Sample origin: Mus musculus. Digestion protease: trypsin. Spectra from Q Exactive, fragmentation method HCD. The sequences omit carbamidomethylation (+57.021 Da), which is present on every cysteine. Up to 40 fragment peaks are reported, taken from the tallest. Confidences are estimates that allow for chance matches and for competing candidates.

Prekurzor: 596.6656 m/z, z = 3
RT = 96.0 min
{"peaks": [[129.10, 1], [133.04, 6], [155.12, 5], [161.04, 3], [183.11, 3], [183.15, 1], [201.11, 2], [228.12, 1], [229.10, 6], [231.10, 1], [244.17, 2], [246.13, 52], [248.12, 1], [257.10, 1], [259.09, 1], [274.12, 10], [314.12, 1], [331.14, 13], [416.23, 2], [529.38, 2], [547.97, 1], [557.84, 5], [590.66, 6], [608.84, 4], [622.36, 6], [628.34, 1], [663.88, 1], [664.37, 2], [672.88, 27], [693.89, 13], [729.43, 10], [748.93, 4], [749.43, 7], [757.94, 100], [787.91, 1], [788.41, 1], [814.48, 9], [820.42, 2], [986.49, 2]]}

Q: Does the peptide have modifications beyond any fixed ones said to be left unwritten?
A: No.

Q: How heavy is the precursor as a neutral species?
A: (m/z − 1.00728) × 3 = 1786.975 Da.

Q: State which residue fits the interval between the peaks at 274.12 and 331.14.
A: Here the gap is 57.02, a match for glycine (G) with its residue mass of 57.02.

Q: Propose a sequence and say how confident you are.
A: CLGLTEAQTRELRLK - 99%

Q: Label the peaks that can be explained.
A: 529.38 [y4] | 557.84 [y9++] | 622.36 [y10++] | 672.88 [y11++] | 729.43 [y12++] | 757.94 [y13++] | 814.48 [y14++] | 274.12 [b2] | 331.14 [b3] | 129.10 [y1-H2O] | 663.88 [y11-H2O++] | 664.37 [y11-NH3++] | 748.93 [y13-H2O++] | 749.43 [y13-NH3++] | 133.04 [a1] | 246.13 [a2] | 590.66 [precursor-H2O+++] | 231.10 [internal TE]

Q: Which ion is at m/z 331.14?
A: m/z 331.14 is assigned as b3, that is, the first 3 residues (CLG), charge 1+.

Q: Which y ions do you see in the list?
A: y4, y9, y10, y11, y12, y13 and y14.

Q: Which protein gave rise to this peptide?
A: Carbamoyl-phosphate synthase [ammonia], mitochondrial (Cps1, Q8C196), residues 920 to 934.

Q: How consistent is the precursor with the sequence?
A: Against the calculated m/z of 596.6647, the error is +1.5 ppm.